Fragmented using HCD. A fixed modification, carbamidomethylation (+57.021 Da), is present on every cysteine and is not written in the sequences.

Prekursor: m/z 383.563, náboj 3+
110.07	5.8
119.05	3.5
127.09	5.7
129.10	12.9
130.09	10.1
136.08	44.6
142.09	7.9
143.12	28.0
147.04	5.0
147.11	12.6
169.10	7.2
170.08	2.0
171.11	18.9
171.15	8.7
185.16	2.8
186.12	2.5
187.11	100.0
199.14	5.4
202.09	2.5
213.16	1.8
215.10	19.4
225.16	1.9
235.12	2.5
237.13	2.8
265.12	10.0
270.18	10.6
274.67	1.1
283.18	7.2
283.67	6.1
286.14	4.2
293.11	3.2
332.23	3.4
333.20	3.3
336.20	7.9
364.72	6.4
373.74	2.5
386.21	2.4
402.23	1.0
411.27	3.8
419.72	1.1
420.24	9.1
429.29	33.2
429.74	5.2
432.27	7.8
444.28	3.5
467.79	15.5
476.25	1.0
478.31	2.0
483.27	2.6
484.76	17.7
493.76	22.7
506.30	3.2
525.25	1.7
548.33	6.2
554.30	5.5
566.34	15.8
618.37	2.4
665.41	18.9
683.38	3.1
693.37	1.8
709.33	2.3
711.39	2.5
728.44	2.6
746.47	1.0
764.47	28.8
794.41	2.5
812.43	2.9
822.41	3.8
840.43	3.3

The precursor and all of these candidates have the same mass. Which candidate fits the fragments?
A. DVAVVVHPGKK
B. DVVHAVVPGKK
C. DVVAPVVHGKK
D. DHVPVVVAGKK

A
Ion types: b and y; matched: 11 for A, 5 for B, 5 for C and 2 for D.

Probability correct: 99%
Peak identities: 147.11 (y1), 332.23 (y3), 566.34 (y5), 283.67 (y5++), 665.41 (y6), 333.20 (y6++), 764.47 (y7), 432.27 (y8++), 467.79 (y9++), 215.10 (b2), 286.14 (b3), 129.10 (y1-H2O), 130.09 (y1-NH3), 411.27 (y4-H2O), 187.11 (a2), 143.12 (internal VA-CO), 171.11 (internal VA), 171.15 (internal VV-CO), 186.12 (internal GK), 199.14 (internal VV), 235.12 (internal HP), 237.13 (internal VH), 270.18 (internal VAV), 283.18 (internal PGK), 336.20 (internal VVH), 110.07 (H immonium)